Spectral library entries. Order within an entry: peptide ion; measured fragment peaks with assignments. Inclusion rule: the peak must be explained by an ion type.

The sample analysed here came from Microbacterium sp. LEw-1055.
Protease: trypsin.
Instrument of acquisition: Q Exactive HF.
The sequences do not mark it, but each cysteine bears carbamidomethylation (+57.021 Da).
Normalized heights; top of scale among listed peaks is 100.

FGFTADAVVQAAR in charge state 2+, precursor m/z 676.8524
120.081: 100 = immonium F
175.119: 11 = y1
205.097: 10 = b2
246.156: 8 = y2
643.390: 7 = y6
714.427: 18 = y7
829.451: 19 = y8
900.494: 9 = y9
1001.536: 9 = y10
P(correct): 99%